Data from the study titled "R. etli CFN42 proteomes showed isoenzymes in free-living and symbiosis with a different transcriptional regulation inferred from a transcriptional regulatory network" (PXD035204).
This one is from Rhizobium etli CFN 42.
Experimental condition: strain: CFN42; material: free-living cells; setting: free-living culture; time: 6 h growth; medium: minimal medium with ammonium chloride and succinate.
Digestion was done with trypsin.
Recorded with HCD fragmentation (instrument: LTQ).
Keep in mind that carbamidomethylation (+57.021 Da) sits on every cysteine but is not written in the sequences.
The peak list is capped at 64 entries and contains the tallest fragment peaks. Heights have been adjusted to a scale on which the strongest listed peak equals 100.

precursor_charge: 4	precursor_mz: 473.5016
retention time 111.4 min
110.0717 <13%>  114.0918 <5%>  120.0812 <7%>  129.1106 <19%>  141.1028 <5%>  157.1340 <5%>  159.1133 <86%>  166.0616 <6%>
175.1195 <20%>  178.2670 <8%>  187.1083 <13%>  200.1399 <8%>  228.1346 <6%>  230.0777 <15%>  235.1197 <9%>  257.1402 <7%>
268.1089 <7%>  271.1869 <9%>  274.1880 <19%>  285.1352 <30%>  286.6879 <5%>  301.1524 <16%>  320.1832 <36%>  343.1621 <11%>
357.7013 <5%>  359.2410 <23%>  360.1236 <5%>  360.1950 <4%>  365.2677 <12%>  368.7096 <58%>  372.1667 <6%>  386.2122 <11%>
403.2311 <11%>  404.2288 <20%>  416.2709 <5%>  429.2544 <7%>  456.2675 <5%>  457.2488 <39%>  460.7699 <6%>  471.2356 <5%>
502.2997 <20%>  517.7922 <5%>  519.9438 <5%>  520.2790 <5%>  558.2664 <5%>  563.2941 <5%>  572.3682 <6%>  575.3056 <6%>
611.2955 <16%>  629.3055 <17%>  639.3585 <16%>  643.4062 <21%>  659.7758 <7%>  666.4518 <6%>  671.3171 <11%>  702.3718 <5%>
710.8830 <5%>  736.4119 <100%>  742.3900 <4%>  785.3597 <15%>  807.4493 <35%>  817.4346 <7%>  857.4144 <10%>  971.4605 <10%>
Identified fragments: y1 175.1195; y2 274.1880; y3 403.2311; y4 502.2997; y5 639.3585; y5++ 320.1832; y6 736.4119; y6++ 368.7096; y7 807.4493; y7++ 404.2288; y8++ 460.7699; y9++ 517.7922; y10++ 575.3056; y13++ 710.8830; y14+++ 519.9438; b2 187.1083; b4 471.2356; b5 558.2664; b6 629.3055; b7 742.3900; b8 857.4144; b9 971.4605; y6-NH3++ 360.1950; y13-NH3++ 702.3718; b6-H2O 611.2955; a2 159.1133; int(NI-CO) 200.1399; int(NI) 228.1346; int(DN) 230.0777; int(PH) 235.1197; int(FH-CO) 257.1402; int(FH) 285.1352; int(LDN) 343.1621; int(FHS) 372.1667; H immonium 110.0717; F immonium 120.0812; y14+++ 13C 520.2790
Suggested sequence: SVFHSALDNIAPHVEVR (prob. 0.99)
Modifications: none; Molecular formula: C84H131N25O25; Calculated mass: 1889.9748 Da; Explained intensity: 70%; Backbone bonds with an ion: 15 of 16; Protein: Small ribosomal subunit protein uS7 (rpsG, Q2K9M0); Protein positions: 60-76; Neutral mass: 1889.977 Da